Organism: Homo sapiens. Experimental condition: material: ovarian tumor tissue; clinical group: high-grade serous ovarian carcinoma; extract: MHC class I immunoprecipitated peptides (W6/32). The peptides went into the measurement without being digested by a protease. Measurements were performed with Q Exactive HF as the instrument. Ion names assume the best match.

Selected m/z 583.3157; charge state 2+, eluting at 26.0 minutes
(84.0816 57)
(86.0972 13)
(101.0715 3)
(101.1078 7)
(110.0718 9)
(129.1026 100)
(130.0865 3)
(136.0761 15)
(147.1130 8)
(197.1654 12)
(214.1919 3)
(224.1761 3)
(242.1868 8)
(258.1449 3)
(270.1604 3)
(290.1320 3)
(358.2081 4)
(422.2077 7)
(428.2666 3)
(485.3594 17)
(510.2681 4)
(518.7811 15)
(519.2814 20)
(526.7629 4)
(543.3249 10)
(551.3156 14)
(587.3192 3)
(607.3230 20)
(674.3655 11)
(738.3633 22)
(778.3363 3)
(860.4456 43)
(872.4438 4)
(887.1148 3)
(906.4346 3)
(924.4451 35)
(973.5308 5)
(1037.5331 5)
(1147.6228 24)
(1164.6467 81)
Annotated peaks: 129.1026: y1-H2O | 84.0816: imm(K-NH3) | 860.4456: y7-CH4SO | 924.4451: y7 | 738.3633: y6 | 607.3230: y5 | 551.3156: precursor-CH4SO(2+) | 86.0972: imm(L/I) | 674.3655: y6-CH4SO | 543.3249: y5-CH4SO | 147.1130: y1 | 242.1868: b2 | 422.2077: y3 | 101.1078: a1 | 1037.5331: y8 | 973.5308: y8-CH4SO | 510.2681: b8(2+) | 358.2081: y3-CH4SO | 258.1449: y2-NH3 | 428.2666: b3 | 214.1919: a2 | 130.0865: y1-NH3 | 101.0715: imm(Q) | 224.1761: b2-H2O
Assignment: KIWMGKM[+15.9949]QK, 99%
Theoretical neutral mass: 1164.6148 Da; Error: +1.8 ppm; Share of listed intensity explained: 64%; Organism: Homo sapiens; Observed mass: 1164.617 Da